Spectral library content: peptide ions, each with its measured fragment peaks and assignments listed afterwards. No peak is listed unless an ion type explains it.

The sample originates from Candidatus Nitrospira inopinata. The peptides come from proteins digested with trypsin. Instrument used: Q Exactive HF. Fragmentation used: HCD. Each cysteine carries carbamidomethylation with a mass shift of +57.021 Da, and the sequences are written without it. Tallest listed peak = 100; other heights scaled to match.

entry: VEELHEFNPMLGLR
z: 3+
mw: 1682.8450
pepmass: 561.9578
productMz: [120.081, 158.093, 175.119, 201.107, 201.124, 229.101, 229.119, 239.114, 251.151, 259.093, 267.109, 271.177, 328.199, 343.705, 345.225, 358.161, 362.183, 380.194, 441.283, 458.309, 499.734, 509.236, 528.221, 580.310, 589.350, 607.312, 608.306, 686.403, 737.348, 783.890, 784.387, 800.446, 884.418, 947.514, 970.463, 981.435, 998.459, 1059.530, 1076.558]
i: [11, 7, 31, 11, 33, 9, 23, 4, 7, 4, 12, 4, 7, 22, 39, 6, 6, 15, 7, 100, 4, 11, 7, 6, 32, 14, 10, 68, 16, 4, 5, 12, 11, 18, 4, 4, 34, 4, 17]
annotation: ["immonium F", "y1-NH3", "y1", "int(PM-CO)", "a2", "int(PM)", "b2", "int(HE-CO)", "int(LH)", "int(EE)", "int(HE)", "y2-NH3", "y3-NH3", "y6++", "y3", "b3", "int(ELH-H2O)", "int(ELH)", "y4-NH3", "y4", "b8++", "int(EELH)", "int(HEFN)", "a5", "y5", "y10++", "b5", "y6", "b6", "y13-H2O++", "y13-NH3++", "y7", "b7", "y8", "a8", "b8-NH3", "b8", "y9-NH3", "y9"]
Probability: 0.99

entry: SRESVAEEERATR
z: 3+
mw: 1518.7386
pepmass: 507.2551
productMz: [112.087, 157.109, 158.093, 175.119, 201.088, 227.114, 244.141, 252.157, 276.167, 307.672, 316.678, 347.204, 372.195, 373.183, 381.199, 445.721, 460.215, 481.240, 486.278, 501.251, 501.582, 530.774, 531.291, 559.284, 574.290, 587.280, 615.322, 629.807, 630.321, 638.811, 673.322, 708.350, 731.370, 744.364, 759.365, 860.412, 873.408, 888.407, 944.443, 1017.451]
i: [10, 6, 5, 42, 4, 22, 6, 25, 6, 8, 100, 14, 4, 4, 36, 4, 13, 16, 9, 16, 23, 9, 7, 23, 34, 7, 12, 20, 23, 55, 11, 5, 9, 14, 29, 14, 7, 26, 6, 4]
annotation: ["immonium R-NH3", "y1-H2O", "y1-NH3", "y1", "int(AE)", "b2-NH3", "b2", "y4++", "y2", "y5-H2O++", "y5++", "y3", "y6-H2O++", "b3", "y6++", "y7++", "b4", "y8++", "y4-NH3", "parent-H2O+++", "parent-NH3+++", "y9++", "a5", "b5", "y10++", "b10++", "y5-NH3", "y11-H2O++", "b6", "y11++", "b12++", "y12-NH3++", "a7", "y6-NH3", "b7", "a8", "y7-NH3", "b8", "y8-NH3", "b9"]
Probability: 0.99

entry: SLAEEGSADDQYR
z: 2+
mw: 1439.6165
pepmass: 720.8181
productMz: [101.072, 102.055, 112.087, 136.076, 158.092, 173.093, 173.129, 175.119, 201.087, 201.124, 241.082, 259.092, 272.161, 330.130, 401.203, 466.242, 581.271, 696.297, 767.335, 854.363, 893.378, 911.386, 1022.416, 1040.428, 1151.454, 1169.472, 1240.510]
i: [6, 8, 7, 7, 8, 19, 100, 71, 42, 87, 7, 6, 38, 8, 10, 38, 31, 27, 18, 27, 6, 96, 11, 67, 9, 38, 34]
annotation: ["immonium Q", "immonium E", "immonium R-NH3", "immonium Y", "y1-NH3", "int(AE-CO)", "a2", "y1", "int(AE)", "b2", "int(EE-H2O)", "int(EE)", "b3", "int(AEE)", "b4", "y3", "y4", "y5", "y6", "y7", "y8-H2O", "y8", "y9-H2O", "y9", "y10-H2O", "y10", "y11"]
Probability: 0.99